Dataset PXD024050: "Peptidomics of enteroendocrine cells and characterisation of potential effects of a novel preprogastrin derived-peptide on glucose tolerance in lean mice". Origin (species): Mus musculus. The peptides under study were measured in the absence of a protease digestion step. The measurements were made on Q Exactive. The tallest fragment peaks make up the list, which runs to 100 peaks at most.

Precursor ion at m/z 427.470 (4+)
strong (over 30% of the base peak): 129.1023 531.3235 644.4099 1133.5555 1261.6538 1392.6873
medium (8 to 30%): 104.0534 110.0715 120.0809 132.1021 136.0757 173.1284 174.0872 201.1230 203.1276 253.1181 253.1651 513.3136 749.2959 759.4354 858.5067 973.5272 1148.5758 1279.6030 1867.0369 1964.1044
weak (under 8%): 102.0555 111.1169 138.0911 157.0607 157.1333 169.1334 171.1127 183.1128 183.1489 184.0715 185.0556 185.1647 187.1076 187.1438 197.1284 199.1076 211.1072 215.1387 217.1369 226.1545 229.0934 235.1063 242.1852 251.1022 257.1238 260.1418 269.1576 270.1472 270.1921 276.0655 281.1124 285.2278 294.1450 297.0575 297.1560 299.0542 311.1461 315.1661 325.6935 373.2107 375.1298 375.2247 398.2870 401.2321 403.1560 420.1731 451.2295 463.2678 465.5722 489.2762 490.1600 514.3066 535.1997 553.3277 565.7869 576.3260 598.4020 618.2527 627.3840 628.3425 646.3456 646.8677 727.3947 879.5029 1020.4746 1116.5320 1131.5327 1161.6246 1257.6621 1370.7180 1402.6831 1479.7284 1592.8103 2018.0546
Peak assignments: y1 = 132.10, y3 = 375.22, y4 = 531.32, y5 = 644.41, y6 = 759.44, y7 = 858.51, y8 = 973.53, y9 = 1133.56, y10 = 1261.65, y11 = 1392.69, y13 = 1592.81, b3 = 315.17, y4-H2O = 513.31, y4-NH3 = 514.31, y5-NH3 = 627.38, y9-NH3 = 1116.53, b2-H2O = 184.07, b2-NH3 = 185.06, b3-H2O = 297.16, a2 = 174.09, internal SI-CO = 173.13, internal SI-H2O = 183.11, internal SI = 201.12, internal MK = 260.14, internal IR = 270.19, internal C[Carbamidomethyl]D = 276.07, internal C[Carbamidomethyl]DV = 375.13, internal IRK = 398.29, internal MKC[Carbamidomethyl] = 420.17, internal C[Carbamidomethyl]DVD = 490.16, internal MKC[Carbamidomethyl]D = 535.20, imm M = 104.05
Assignment: NSIMKC[Carbamidomethyl]DVDIRKDL, high
Modified residues: carbamidomethylation on C6
Molecular formula: C70H123N21O24S2
Bond coverage: 11 of 13
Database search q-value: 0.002
Measured neutral mass: 1705.851 Da
Stretches of unproven order: S2-I3, K12-D13